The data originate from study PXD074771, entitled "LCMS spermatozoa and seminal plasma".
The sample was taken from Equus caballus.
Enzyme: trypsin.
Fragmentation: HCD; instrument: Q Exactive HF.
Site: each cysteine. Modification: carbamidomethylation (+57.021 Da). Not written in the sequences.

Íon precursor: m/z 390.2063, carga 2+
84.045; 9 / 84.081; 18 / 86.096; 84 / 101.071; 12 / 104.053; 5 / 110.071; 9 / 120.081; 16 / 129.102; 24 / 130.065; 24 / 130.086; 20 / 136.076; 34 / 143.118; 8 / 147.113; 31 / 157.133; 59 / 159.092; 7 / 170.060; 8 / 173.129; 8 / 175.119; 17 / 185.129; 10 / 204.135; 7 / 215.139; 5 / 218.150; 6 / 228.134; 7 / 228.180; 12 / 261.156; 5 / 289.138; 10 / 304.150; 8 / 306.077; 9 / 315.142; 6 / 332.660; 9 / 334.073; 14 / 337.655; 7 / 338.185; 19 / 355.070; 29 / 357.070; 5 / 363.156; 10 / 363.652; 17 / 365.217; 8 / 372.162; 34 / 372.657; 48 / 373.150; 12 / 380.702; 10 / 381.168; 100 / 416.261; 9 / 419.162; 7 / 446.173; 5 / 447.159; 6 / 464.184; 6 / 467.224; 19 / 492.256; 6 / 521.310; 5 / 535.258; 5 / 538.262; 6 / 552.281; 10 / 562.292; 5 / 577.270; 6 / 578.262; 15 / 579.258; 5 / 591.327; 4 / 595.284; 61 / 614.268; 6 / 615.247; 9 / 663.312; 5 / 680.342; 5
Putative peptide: AIGGGNYK
Probability: 90%
Chemical formula: C34H54N10O11
Calculated monoisotopic mass: 778.3974 Da
Precursor error: +0.9 ppm
Explained intensity: 39%
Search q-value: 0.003
Protein: ATP-dependent RNA helicase (DDX1, A0A5F5PUY6)
Location: 760-767
Neutral mass: 778.398 Da
Order taken from the database: A1-I2, G4-Y7
Assignments: {"86.096": "L/I immonium", "595.284": "y6", "157.133": "a2", "136.076": "Y immonium", "147.113": "y1", "129.102": "y1-H2O", "130.086": "y1-NH3", "338.185": "b5-H2O", "84.081": "K-NH3 immonium", "578.262": "y6-NH3", "185.129": "b2", "228.134": "internal-IGG", "538.262": "y5"}